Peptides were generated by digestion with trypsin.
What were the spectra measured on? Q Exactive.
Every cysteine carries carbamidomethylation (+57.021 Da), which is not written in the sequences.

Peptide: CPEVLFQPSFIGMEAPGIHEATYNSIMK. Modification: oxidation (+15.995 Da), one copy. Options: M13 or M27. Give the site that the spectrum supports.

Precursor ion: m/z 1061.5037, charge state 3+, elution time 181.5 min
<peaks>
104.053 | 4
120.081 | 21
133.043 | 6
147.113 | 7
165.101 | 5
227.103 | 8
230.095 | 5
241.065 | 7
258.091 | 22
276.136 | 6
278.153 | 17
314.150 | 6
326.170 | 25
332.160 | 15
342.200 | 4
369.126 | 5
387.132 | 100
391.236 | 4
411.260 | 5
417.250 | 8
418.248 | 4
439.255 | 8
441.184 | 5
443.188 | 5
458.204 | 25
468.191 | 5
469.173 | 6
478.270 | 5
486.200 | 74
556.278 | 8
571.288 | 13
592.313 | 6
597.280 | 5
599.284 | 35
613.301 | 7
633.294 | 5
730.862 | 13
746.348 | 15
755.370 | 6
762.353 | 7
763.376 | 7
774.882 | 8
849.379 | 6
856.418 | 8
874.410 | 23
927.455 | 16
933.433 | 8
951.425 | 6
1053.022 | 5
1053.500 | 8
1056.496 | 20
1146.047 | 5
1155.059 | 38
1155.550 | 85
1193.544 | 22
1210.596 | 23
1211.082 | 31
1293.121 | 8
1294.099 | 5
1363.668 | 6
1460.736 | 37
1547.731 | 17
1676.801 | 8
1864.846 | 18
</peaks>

M13, not M27, is consistent with y9+ at 1056.496, y10+ at 1193.544 and y13+ at 1460.736. Site = M13; peptide = CPEVLFQPSFIGM[+15.9949]EAPGIHEATYNSIMK.

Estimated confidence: confident, 99%
Peak annotations: 147.113 -> y1+, 278.153 -> y2+, 391.236 -> y3+, 478.270 -> y4+, 592.313 -> y5+, 755.370 -> y6+, 856.418 -> y7+, 927.455 -> y8+, 1056.496 -> y9+, 1193.544 -> y10+, 597.280 -> y10++, 1363.668 -> y12+, 1460.736 -> y13+, 730.862 -> y13++, 1864.846 -> y17+, 1155.059 -> y21++, 258.091 -> b2+, 387.132 -> b3+, 486.200 -> b4+, 599.284 -> b5+, 746.348 -> b6+, 874.410 -> b7+, 1146.047 -> y21-H2O++, 369.126 -> b3-H2O+, 468.191 -> b4-H2O+, 1155.550 -> b21-NH3++, 133.043 -> a1+, 230.095 -> a2+, 458.204 -> a4+, 571.288 -> a5+, 227.103 -> int PE, 276.136 -> int FQ, 314.150 -> int PSF-H2O, 326.170 -> int PEV, 332.160 -> int PSF, 342.200 -> int EVL, 439.255 -> int PEVL, 104.053 -> imm(M), 120.081 -> imm(F)